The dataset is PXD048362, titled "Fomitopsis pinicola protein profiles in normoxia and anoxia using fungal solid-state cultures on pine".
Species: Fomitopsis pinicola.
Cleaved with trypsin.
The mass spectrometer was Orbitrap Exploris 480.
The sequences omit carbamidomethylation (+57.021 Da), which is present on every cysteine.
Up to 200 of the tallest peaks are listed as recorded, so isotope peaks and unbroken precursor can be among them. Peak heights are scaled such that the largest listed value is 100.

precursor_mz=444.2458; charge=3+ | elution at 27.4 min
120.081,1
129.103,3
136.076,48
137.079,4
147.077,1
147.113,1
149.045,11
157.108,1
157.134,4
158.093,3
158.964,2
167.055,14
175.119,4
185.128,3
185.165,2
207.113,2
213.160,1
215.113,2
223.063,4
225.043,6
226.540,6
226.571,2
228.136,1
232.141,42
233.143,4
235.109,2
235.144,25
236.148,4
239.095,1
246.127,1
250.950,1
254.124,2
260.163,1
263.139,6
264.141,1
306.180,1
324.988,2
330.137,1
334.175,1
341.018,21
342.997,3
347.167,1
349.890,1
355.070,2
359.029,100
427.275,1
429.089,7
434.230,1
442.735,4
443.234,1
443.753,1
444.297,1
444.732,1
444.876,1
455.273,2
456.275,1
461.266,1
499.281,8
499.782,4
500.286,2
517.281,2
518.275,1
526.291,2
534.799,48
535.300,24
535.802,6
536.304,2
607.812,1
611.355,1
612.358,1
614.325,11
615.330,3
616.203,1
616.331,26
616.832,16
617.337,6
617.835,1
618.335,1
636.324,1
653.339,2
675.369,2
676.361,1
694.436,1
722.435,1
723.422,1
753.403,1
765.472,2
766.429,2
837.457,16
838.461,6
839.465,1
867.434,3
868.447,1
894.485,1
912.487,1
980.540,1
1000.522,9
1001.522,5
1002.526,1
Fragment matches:
175.12 → y1 +R
232.14 → y2 +G
347.17 → y3 +D
614.33 → y6 +PAV
499.28 → y9++ +LNR
534.80 → y10++ +A
616.33 → y11++ +Y
263.14 → b2 +VY
334.18 → b3 +A
157.11 → y1-H2O
158.09 → y1-NH3
215.11 → y2-NH3
330.14 → y3-NH3
753.40 → y7-NH3
434.23 → y8-NH3++
526.29 → y10-NH3++
607.81 → y11-NH3++
235.14 → a2
306.18 → a3
157.13 → AL-CO internal
185.13 → AL internal
207.11 → YA-CO internal
228.14 → LN internal
235.11 → YA internal
455.27 → ALNR internal
136.08 → imm Y
137.08 → imm Y M+1
233.14 → y2 M+1
236.15 → a2 M+1
264.14 → b2 M+1
456.28 → ALNR internal M+1
499.78 → y9++ M+1
500.29 → y9++ M+2
535.30 → y10++ M+1
535.80 → y10++ M+2
536.30 → y10++ M+3
615.33 → y6 M+1
616.83 → y11++ M+1
617.34 → y11++ M+2
617.84 → y11++ M+3
Best match: VYALNRPAVDGR
Probability: 99%
Chemical formula: C58H95N19O17
Intensity explained: 55%
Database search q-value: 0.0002
Observed mass: 1329.716 Da
Order taken from the database: L4-R6, P7-V9